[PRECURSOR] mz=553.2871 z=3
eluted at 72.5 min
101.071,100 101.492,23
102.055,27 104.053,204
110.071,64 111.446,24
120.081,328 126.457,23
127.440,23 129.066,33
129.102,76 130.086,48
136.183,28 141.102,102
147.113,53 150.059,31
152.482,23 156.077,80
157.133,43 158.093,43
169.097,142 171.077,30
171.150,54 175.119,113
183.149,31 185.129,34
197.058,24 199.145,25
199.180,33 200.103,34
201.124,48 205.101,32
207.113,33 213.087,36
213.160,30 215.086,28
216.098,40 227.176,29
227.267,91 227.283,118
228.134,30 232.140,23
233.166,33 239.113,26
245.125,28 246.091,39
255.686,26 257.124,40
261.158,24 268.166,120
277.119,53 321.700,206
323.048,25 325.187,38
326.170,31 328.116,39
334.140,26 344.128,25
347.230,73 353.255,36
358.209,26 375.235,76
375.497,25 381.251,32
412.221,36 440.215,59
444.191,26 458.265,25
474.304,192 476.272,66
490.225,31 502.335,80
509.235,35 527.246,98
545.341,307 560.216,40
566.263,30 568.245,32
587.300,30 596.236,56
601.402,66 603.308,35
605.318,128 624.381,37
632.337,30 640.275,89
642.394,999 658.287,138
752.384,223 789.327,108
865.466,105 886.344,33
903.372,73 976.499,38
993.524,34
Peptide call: DPLNSMMNIPAVLSR
Reliability: near certain
Alternative assignments: none found
Modified residues: none
Elemental formula: C70H120N20O22S2
Calculated monoisotopic mass: 1656.8327 Da
Precursor mass error: +4.1 ppm
Residues the ladder does not order: D1-P2, L13-S14
Explained peaks: 104.053 is Imm-M, 141.102 is PA-CO internal, 158.093 is y1-NH3, 169.097 is PA internal, 175.119 is y1, 201.124 is LS internal, 213.087 is b2, 213.160 is VL internal, 228.134 is LN internal, 245.125 is y2-NH3, 246.091 is MN internal, 268.166 is PAV internal, 321.700 is y6 2+, 325.187 is PLN internal, 326.170 is b3, 358.209 is y3-NH3, 375.235 is y3, 381.251 is IPAV internal, 412.221 is a4, 440.215 is b4, 474.304 is y4, 509.235 is b5-H2O, 527.246 is b5, 545.341 is y5, 624.381 is y6-H2O, 640.275 is b6-H2O, 642.394 is y6, 658.287 is b6, 789.327 is b7, 886.344 is b8-NH3, 903.372 is b8
Probably co-isolated: MTESFAQLFEESLK (3+), giving 147.113 is y1, 347.230 is y3, 476.272 is y4, 596.236 is b5, 605.318 is y5, 752.384 is y6, 865.466 is y7, 993.524 is y8

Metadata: The proteins had been digested by trypsin. Peptides were fragmented with HCD.